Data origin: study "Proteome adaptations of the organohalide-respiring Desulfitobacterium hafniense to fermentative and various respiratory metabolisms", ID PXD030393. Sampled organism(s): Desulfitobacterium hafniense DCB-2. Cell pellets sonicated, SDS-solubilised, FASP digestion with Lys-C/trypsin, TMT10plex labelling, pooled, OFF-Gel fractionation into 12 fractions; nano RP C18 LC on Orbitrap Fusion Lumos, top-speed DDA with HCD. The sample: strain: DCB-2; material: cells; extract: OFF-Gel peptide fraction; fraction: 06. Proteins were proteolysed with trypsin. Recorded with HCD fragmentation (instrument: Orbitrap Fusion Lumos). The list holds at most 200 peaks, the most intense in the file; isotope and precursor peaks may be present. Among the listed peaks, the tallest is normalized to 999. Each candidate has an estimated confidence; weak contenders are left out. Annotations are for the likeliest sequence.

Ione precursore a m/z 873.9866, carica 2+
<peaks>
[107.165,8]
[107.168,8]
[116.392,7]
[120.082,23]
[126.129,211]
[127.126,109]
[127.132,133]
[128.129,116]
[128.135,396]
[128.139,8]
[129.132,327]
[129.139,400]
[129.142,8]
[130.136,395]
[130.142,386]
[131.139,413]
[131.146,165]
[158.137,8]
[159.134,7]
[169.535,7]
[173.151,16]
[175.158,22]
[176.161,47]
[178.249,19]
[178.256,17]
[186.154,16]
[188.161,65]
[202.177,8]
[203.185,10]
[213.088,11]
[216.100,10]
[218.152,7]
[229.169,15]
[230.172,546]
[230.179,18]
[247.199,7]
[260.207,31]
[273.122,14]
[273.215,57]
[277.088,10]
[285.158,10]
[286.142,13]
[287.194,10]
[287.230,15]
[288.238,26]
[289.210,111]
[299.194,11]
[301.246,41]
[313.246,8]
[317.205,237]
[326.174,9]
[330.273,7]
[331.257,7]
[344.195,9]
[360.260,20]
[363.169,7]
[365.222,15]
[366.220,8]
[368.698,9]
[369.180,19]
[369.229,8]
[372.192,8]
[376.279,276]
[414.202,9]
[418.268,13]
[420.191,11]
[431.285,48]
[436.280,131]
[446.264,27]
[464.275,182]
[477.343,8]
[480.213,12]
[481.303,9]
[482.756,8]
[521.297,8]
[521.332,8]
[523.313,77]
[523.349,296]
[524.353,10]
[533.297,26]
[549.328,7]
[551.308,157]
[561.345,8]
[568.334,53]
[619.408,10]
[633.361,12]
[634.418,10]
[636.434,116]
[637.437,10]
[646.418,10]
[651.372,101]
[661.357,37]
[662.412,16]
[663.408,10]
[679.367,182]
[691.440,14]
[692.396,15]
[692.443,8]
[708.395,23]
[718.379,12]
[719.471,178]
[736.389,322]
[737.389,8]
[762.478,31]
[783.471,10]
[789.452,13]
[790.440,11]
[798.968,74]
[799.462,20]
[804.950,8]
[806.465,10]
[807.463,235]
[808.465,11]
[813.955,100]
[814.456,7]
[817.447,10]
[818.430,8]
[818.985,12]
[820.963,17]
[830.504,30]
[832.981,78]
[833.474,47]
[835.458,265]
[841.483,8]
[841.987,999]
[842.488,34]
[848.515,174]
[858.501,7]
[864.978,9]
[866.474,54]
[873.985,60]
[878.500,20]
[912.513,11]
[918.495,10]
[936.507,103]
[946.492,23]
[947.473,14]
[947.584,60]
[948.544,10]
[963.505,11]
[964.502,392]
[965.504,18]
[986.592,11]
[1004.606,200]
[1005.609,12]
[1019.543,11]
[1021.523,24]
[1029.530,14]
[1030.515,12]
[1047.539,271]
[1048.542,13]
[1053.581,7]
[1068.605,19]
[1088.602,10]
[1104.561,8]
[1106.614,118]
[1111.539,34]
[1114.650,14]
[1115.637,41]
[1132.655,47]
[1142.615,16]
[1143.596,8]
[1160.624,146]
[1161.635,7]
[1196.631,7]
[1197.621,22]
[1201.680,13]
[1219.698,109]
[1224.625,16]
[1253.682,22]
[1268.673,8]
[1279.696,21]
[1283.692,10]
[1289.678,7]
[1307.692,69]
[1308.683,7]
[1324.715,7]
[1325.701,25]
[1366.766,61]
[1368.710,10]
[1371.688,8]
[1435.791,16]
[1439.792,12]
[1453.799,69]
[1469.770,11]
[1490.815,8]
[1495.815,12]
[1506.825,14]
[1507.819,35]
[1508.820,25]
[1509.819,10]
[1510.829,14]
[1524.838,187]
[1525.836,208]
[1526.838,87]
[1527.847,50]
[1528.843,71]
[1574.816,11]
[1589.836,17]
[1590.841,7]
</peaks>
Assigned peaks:
- 841.987: prec-CH4SO²⁺
- 230.172: cleaved tag
- 131.139: reporter ion
- 129.139: reporter ion
- 128.135: reporter ion
- 130.136: reporter ion
- 964.502: b7
- 130.142: reporter ion
- 129.132: reporter ion
- 736.389: b5
- 523.349: y2
- 376.279: y1
- 1047.539: b8-CH4SO
- 835.458: b6
- 317.205: b1
- 807.463: a6
- 126.129: reporter ion
- 1004.606: y7-CH4SO
- 679.367: b4
- 464.275: b2
- 719.471: y4-CH4SO
- 848.515: y5-CH4SO
- 131.146: reporter ion
- 551.308: b3
- 1160.624: b9-CH4SO
- 127.132: reporter ion
- 436.280: a2
- 128.129: reporter ion
- 636.434: y3
- 289.210: a1
- 1219.698: y9-CH4SO
- 127.126: reporter ion
- 936.507: a7
- 651.372: a4
- 523.313: a3
- 1307.692: b10-CH4SO
- 1366.766: y10-CH4SO
- 873.985: prec²⁺
- 947.584: y6-CH4SO
- 661.357: b4-H2O
- 1111.539: b8
- 842.488: prec-CH4SO²⁺ iso1
- 446.264: b2-H2O
- 533.297: b3-H2O
- 946.492: b7-H2O
- 708.395: a5
- 120.082: immonium F
- 1068.605: y7
- 965.504: b7 iso1
- 1224.625: b9
- 947.473: b7-NH3
- 273.122: SQG internal
- 1048.542: b8-CH4SO iso1
- 286.142: GVE internal
- 718.379: b5-H2O
- 1005.609: y7-CH4SO iso1
- 912.513: y5
- 808.465: a6 iso1
- 420.191: FSQG internal
- 637.437: y3 iso1
- 524.353: y2 iso1
- 783.471: y4
- 817.447: b6-H2O
- 1283.692: y9
- 285.158: QGV internal
- 619.408: y3-NH3
- 864.978: prec-H2O²⁺
- 414.202: QGVE internal
- 128.139: reporter ion
- 372.192: SQGV internal
- 129.142: reporter ion
- 737.389: b5 iso1
- 1371.688: b10
- 818.430: b6-NH3
- 363.169: FSQ internal
- 1196.631: a9
- 1161.635: b9-CH4SO iso1
Proposed sequence: (tmt)-SFSQGVEM(ox)IFK(tmt) [0.99]
Modifications: a TMT 6/10/11-plex tag on the N-terminus, oxidation on M8 and a TMT 6/10/11-plex tag on K11
Molecular formula: C74[13C]8H129N15[15N]2O22S
Share of listed intensity explained: 77%
Bond coverage: 10 of 10
Source protein: Protein GrpE (grpE, B8FUN5)
Protein's organism: Desulfitobacterium hafniense
Observed mass: 1745.959 Da
Order not shown by the fragments: none